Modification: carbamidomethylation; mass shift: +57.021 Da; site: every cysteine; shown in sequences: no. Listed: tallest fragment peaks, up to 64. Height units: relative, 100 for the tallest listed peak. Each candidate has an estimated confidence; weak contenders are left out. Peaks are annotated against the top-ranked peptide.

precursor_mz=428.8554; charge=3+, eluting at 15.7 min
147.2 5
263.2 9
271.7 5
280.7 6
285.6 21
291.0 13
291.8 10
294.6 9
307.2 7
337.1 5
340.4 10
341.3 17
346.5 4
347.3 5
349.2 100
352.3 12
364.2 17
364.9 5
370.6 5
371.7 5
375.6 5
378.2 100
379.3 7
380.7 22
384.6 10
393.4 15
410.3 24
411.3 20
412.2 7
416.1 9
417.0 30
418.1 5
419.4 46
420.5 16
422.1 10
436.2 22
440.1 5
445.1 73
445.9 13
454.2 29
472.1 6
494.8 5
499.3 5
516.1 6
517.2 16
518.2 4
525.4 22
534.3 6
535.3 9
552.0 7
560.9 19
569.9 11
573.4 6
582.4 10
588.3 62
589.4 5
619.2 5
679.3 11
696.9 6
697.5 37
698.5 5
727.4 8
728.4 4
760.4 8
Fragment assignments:
- y1+ +K, 147.2
- y2+ +C, 307.2
- y3+ +A, 378.2
- y4+ +F, 525.4
- y4++, 263.2
- y5+ +G, 582.4
- y6+ +D, 697.5
- y6++, 349.2
- y7++ +A, 384.6
- b5+, 517.2
- b6+ +A, 588.3
- b6++, 294.6
- b7++ +D, 352.3
- b8+ +G, 760.4
- b8++, 380.7
- b9++ +F, 454.2
- y8-H2O++, 419.4
- b5-H2O+, 499.3
- b11-H2O++, 560.9
- b11++ or y11-H2O++, 569.9
- y3+ isotope, 379.3
- b5+ isotope, 518.2
- b6+ isotope, 589.4
- y6+ isotope, 698.5
Proposed sequence: KN[Deamidated]GESADGFACK
Assignment confidence: 95%
Elemental formula: C52H81N15O21S | Calculated monoisotopic mass: 1283.5452 Da | Share of listed intensity explained: 55% | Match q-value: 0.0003 | Neutral mass: 1283.544 Da | Order not fixed by the main ion series: K1-S5

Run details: The sample was obtained from Verticillium longisporum. Sample details: strain: Vl43; material: culture supernatant (exoproteome); medium: simulated xylem medium; time: 4 days in test medium after 4 days pre-culture. Protein digestion was performed with trypsin. Instrument: LTQ Orbitrap Velos, CID. The fragment scans are low resolution (about ±0.5 m/z).